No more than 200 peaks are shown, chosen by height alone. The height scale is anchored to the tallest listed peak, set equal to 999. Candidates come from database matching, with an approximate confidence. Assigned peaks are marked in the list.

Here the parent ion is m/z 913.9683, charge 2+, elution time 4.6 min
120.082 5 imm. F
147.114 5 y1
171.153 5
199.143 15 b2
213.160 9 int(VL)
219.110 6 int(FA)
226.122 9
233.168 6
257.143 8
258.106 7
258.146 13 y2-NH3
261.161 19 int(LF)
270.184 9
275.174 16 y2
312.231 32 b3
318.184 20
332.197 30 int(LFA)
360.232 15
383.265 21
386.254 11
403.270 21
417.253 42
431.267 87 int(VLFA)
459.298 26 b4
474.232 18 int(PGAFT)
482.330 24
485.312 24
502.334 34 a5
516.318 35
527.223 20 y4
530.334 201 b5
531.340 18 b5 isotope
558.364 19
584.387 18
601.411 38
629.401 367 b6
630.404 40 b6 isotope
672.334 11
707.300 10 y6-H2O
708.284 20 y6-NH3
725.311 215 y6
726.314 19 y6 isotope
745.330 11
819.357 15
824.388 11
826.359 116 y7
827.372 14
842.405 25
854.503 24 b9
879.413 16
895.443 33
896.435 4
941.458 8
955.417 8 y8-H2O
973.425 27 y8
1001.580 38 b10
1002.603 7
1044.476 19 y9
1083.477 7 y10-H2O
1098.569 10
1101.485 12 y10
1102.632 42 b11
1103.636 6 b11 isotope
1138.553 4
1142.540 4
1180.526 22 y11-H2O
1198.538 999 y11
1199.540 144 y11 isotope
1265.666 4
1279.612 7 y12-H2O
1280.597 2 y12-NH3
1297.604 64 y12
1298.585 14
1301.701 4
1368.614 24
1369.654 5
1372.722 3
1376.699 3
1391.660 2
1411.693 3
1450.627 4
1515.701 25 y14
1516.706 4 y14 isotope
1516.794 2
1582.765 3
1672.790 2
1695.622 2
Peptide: VVLFAVPGAFTPTC(+47.98)TQK [85%]
Modifications: trioxidation on C14
Elemental formula: C83H131N19O25S
Bonds covered: 13 of 16
Neutral mass: 1825.922 Da
Order taken from the database: P12-T13, C14-T15

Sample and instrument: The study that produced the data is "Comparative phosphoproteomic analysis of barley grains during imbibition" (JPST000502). Conditions of this sample: organism: Hordeum vulgare; strain: Golden Promise; material: embryo; extract: phosphopeptide enrichment (HAMMOC, titania). Proteolysis was carried out with trypsin. Spectrometer: TripleTOF 5600.